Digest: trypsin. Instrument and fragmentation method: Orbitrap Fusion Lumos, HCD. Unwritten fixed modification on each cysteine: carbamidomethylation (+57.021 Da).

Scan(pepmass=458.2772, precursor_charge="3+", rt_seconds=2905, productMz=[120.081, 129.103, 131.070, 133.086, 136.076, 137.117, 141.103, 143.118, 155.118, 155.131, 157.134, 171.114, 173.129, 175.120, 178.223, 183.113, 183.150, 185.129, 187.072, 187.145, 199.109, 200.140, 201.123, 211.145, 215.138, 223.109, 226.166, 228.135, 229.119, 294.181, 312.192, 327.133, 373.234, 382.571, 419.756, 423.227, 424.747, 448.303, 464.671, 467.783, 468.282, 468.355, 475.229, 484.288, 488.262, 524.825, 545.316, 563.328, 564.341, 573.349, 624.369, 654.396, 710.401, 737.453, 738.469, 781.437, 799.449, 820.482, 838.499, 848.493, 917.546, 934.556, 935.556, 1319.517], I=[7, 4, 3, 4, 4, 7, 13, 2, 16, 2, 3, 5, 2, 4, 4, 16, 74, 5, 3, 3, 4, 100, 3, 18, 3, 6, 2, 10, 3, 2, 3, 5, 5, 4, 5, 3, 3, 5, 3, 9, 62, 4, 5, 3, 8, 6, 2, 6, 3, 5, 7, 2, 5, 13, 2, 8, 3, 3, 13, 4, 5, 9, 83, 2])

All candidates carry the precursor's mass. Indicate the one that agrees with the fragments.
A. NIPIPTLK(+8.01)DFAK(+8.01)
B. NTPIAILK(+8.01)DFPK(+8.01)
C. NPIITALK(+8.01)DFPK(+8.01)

Candidate A.

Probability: 0.99
Fragment assignments:
200.14  a2
935.56  y8
183.15  int IP-CO
468.28  y8++
211.15  int IP
838.50  y7
737.45  y6
228.14  b2
488.26  y4
137.12  y1-H2O
624.37  y5
120.08  Imm-F
524.83  y9++
563.33  int PTLK(+8.01)D
171.11  int PT-CO
917.55  y8-H2O
710.40  int PTLK(+8.01)DF
573.35  y10++
373.23  y3
419.76  y7++
448.30  int PTLK(+8.01)
199.11  int PT
382.57  y10+++
215.14  int TL
187.15  int TL-CO
312.19  int IPT
564.34  y10-H2O++
294.18  int IPT-H2O
226.17  y2